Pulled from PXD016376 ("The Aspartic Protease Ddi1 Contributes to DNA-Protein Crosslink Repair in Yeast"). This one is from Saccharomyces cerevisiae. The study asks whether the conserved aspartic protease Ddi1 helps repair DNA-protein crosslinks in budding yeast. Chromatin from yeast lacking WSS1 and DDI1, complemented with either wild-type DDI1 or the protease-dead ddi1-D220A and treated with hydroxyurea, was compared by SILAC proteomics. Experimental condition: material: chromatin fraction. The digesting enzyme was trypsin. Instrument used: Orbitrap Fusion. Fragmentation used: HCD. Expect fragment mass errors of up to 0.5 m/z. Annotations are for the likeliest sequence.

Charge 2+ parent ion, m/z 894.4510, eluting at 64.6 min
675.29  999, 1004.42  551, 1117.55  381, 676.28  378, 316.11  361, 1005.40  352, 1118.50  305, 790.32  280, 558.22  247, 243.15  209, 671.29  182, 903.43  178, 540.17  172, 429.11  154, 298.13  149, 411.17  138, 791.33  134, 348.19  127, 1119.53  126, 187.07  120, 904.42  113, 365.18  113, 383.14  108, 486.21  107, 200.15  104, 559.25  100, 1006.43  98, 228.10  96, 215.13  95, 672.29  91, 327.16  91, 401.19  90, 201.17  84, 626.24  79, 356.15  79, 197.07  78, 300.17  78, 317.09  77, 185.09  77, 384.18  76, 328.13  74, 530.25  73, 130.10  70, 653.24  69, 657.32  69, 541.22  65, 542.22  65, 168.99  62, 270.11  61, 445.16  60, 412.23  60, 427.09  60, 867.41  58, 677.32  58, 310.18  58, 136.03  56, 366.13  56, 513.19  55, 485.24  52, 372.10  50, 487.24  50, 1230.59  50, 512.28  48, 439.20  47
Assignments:
185.09	y1 +R(+10.01)
348.19	y2 +Y
675.29	y5 +PTE
790.32	y6 +D
903.43	y7 +I
1004.42	y8 +T
1117.55	y9 +L
1230.59	y10 +I
187.07	b2 +EG
316.11	b3 +E
429.11	b4 +I
558.22	b5 +E
671.29	b6 +I
657.32	y5-H2O
168.99	b2-H2O
298.13	b3-H2O
411.17	b4-H2O
540.17	b5-H2O
653.24	b6-H2O
867.41	b8-H2O
401.19	a4
530.25	a5
136.03	imm Y
559.25	b5 iso1
672.29	b6 iso1
676.28	y5 iso1
791.33	y6 iso1
904.42	y7 iso1
1005.40	y8 iso1
1118.50	y9 iso1
Possible peptides: {"EGEIEILTIDPTEYR(+10.01)": "99%"}
Modified residues: a heavy SILAC label on R15
Explained intensity: 69%
Backbone bonds with an ion: 11 of 14
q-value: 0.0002
Source protein: Coatomer subunit alpha (COP1, P53622)
Location: 588-602
Measured neutral mass: 1786.887 Da